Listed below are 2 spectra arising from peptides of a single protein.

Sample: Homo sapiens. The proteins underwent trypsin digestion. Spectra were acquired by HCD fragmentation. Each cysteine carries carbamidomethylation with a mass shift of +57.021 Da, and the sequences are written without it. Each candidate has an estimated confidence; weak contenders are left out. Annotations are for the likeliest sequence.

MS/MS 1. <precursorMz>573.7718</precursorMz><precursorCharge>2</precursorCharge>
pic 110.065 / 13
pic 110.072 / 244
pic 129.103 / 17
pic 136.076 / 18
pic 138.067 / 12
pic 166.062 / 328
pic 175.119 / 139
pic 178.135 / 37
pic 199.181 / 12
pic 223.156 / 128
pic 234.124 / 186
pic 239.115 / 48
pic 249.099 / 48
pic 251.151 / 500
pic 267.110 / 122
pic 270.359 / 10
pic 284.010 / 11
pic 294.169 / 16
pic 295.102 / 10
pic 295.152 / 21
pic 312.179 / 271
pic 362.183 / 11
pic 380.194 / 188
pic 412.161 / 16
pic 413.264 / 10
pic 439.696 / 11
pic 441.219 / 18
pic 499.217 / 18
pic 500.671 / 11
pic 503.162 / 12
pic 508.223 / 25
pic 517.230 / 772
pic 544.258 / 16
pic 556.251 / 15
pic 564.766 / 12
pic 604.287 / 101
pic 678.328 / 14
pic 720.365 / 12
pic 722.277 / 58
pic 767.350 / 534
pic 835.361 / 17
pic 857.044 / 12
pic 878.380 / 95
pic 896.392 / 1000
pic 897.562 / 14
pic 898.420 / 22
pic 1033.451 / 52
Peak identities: 896.392 = y6, 517.230 = y7 2+, 767.350 = y5, 251.151 = b2, 312.179 = y2, 110.072 = Imm-H, 380.194 = b3, 175.119 = y1, 223.156 = a2, 267.110 = int(HE), 604.287 = y4, 878.380 = y6-H2O, 1033.451 = y7, 239.115 = int(HE-CO), 249.099 = int(HE-H2O), 508.223 = y7-H2O 2+, 295.152 = y2-NH3, 441.219 = y3, 136.076 = Imm-Y, 835.361 = b6, 294.169 = y2-H2O, 564.766 = precursor-H2O 2+, 439.696 = y6-H2O 2+, 362.183 = b3-H2O
Leading candidate: IHEYYEHR 0.99

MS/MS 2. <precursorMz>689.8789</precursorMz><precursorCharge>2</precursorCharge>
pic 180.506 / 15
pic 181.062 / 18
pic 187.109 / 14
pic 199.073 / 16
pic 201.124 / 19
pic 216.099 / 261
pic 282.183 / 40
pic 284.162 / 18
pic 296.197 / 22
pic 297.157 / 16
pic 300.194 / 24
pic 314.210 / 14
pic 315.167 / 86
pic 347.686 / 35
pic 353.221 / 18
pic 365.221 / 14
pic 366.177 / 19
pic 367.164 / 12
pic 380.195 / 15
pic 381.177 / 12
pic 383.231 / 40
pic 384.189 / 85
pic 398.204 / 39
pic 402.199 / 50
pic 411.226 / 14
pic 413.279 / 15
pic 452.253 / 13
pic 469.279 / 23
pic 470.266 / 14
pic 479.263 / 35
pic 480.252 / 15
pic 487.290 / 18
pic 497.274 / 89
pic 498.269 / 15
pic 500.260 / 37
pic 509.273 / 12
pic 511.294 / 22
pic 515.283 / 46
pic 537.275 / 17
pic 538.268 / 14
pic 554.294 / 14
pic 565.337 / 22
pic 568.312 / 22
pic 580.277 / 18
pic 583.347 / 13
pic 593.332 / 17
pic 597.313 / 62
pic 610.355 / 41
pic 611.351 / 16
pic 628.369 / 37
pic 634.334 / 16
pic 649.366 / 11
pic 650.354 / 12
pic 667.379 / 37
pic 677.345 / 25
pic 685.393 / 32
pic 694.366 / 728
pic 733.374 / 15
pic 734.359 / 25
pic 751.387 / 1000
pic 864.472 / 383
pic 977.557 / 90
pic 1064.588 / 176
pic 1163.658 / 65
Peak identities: 751.387 = y9, 694.366 = y8, 864.472 = y10, 216.099 = b2, 1064.588 = y12, 977.557 = y11, 497.274 = b5-H2O, 315.167 = b3, 384.189 = b4-H2O, 1163.658 = y13, 597.313 = y7, 402.199 = b4, 515.283 = b5, 610.355 = b6-H2O, 282.183 = int(VSL-H2O), 500.260 = y6, 628.369 = b6, 667.379 = b7-H2O, 347.686 = y8 2+, 685.393 = b7, 677.345 = y8-NH3, 734.359 = y9-NH3, 300.194 = int(VSL), 296.197 = int(SLL-H2O), 366.177 = int(PPGGG), 201.124 = int(SL), 487.290 = a5, 199.073 = b2-NH3, 297.157 = b3-H2O, 413.279 = int(VSLL), 187.109 = int(VS), 314.210 = int(SLL), 365.221 = int(LGPP)
Leading candidate: SQVSLLGPPPGGGGR 0.99

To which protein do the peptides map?
Potassium/sodium hyperpolarization-activated cyclic nucleotide-gated channel 3 (HCN3, Q9P1Z3).

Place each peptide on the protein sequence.
IHEYYEHR (384-391), SQVSLLGPPPGGGGR (689-703).

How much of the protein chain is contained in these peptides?
3%, that is 23 of 774 residues.